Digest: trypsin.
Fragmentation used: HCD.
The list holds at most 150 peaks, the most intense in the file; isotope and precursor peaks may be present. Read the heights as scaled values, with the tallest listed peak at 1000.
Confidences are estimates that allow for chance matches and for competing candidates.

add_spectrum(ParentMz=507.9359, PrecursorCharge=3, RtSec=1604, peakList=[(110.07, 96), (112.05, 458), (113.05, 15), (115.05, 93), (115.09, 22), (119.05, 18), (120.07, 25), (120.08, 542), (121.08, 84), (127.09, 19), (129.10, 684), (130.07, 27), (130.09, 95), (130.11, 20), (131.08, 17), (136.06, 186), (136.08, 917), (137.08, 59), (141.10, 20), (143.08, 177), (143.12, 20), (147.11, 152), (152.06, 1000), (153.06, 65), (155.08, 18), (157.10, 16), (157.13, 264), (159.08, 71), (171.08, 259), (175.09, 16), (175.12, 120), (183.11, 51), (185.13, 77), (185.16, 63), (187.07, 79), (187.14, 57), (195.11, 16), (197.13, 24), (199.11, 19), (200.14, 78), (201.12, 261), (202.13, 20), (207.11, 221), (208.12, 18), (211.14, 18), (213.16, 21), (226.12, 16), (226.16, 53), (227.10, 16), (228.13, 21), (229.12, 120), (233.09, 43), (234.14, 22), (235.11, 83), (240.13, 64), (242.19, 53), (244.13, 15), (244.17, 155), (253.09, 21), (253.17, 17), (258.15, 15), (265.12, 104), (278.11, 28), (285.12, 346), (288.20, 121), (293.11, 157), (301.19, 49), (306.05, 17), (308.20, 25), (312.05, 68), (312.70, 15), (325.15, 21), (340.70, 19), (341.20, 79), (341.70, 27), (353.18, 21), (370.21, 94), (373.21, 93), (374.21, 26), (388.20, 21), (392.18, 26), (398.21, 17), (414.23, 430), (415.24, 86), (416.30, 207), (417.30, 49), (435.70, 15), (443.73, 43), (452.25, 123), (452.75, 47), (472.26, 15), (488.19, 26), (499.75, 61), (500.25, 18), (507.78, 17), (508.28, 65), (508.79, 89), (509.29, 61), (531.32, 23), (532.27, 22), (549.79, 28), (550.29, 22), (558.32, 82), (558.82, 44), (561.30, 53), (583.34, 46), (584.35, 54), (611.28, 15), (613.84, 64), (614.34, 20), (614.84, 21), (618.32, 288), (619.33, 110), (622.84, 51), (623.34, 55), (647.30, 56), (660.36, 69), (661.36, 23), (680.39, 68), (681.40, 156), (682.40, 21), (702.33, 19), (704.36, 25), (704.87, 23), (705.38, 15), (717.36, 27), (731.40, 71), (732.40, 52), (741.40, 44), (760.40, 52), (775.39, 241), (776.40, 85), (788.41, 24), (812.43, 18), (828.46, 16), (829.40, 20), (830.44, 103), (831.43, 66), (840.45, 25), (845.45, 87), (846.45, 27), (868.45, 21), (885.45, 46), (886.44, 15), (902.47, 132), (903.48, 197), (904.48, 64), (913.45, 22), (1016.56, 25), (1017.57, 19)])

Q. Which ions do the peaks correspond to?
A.
147.11  y1
416.30  y3
531.32  y4
660.36  y5
775.39  y6
388.20  y6 2+
903.48  y7
452.25  y7 2+
1016.56  y8
558.32  y9 2+
622.84  y10 2+
704.36  y11 2+
115.05  b1
278.11  b2
129.10  y1-H2O
130.09  y1-NH3
200.14  y3-NH3 2+
443.73  y7-NH3 2+
613.84  y10-H2O 2+
392.18  internal-YEV
488.19  internal-KDED
136.08  immonium Y
130.11  y1-H2O isotope
137.08  immonium Y isotope
417.30  y3 isotope
452.75  y7 2+ isotope
558.82  y9 2+ isotope
614.34  y10-H2O 2+ isotope
614.84  y10-H2O 2+ 2nd isotope
623.34  y10 2+ isotope
661.36  y5 isotope
704.87  y11 2+ isotope
776.40  y6 isotope
904.48  y7 isotope

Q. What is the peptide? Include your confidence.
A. (carb)-AYEVLKDEDLRK
Chance of being right: 0.99

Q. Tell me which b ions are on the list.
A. b1 and b2.

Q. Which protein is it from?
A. DnaJ homolog subfamily C member 10 (DNAJC10, Q8IXB1), residues 83 to 94.

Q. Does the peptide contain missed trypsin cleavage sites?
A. The sequence shows 2: after K6 and R11.